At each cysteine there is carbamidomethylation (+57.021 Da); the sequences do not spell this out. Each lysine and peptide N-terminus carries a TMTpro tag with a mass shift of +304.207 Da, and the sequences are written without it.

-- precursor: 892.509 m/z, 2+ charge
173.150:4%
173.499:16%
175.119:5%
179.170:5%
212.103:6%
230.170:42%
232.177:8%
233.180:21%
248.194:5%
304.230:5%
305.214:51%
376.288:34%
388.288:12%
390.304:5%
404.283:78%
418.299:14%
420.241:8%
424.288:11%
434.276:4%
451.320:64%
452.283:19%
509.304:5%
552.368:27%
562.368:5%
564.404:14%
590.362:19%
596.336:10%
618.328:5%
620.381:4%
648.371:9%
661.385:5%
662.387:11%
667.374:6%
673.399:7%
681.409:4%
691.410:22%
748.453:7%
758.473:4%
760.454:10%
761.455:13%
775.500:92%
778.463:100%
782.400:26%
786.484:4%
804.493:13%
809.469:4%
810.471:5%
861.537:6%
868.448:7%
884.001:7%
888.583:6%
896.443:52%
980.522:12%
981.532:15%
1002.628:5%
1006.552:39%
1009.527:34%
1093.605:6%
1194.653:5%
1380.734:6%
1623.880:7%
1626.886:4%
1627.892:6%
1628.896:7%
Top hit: FGSADNIPNLK
Confidence: confident
Modifications: only the fixed ones
Molecular formula: C68[13C]14H132N16[15N]4O23
Monoisotopic mass: 1783.0125 Da
Matched intensity: 40%
Bonds covered: 9 of 10
Protein match: Transmembrane and coiled-coil domain family 1 (Tmcc1, D3ZH14)
Neutral mass: 1783.003 Da
Identified fragments:
173.150:4% (unassigned)
173.499:16% (unassigned)
175.119:5% (unassigned)
179.170:5% (unassigned)
212.103:6% (unassigned)
230.170:42% (unassigned)
232.177:8% (unassigned)
233.180:21% (unassigned)
248.194:5% (unassigned)
304.230:5% (unassigned)
305.214:51% (cleaved tag)
376.288:34% (unassigned)
388.288:12% (unassigned)
390.304:5% (unassigned)
404.283:78% (unassigned)
418.299:14% (unassigned)
420.241:8% (unassigned)
424.288:11% (a_1)
434.276:4% (unassigned)
451.320:64% (y_1)
452.283:19% (b_1)
509.304:5% (b_2)
552.368:27% (unassigned)
562.368:5% (unassigned)
564.404:14% (y_2)
590.362:19% (unassigned)
596.336:10% (b_3)
618.328:5% (unassigned)
620.381:4% (unassigned)
648.371:9% (unassigned)
661.385:5% (unassigned)
662.387:11% (unassigned)
667.374:6% (b_4)
673.399:7% (unassigned)
681.409:4% (unassigned)
691.410:22% (unassigned)
748.453:7% (unassigned)
758.473:4% (y_4-NH3)
760.454:10% (unassigned)
761.455:13% (unassigned)
775.500:92% (y_4)
778.463:100% (unassigned)
782.400:26% (b_5)
786.484:4% (unassigned)
804.493:13% (unassigned)
809.469:4% (unassigned)
810.471:5% (unassigned)
861.537:6% (unassigned)
868.448:7% (a_6)
884.001:7% (p-NH3^2+)
888.583:6% (y_5)
896.443:52% (b_6)
980.522:12% (unassigned)
981.532:15% (a_7)
1002.628:5% (y_6)
1006.552:39% (unassigned)
1009.527:34% (b_7)
1093.605:6% (unassigned)
1194.653:5% (unassigned)
1380.734:6% (unassigned)
1623.880:7% (unassigned)
1626.886:4% (unassigned)
1627.892:6% (unassigned)
1628.896:7% (unassigned)

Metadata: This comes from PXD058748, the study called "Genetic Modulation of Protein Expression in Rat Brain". Material from Rattus norvegicus was analysed. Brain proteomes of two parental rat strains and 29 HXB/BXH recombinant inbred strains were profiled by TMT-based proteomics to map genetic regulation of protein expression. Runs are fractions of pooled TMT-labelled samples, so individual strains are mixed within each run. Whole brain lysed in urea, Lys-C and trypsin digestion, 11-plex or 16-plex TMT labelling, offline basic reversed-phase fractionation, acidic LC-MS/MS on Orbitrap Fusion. Conditions of this sample: material: whole brain. The digestion used trypsin. Acquisition: HCD on Orbitrap Fusion.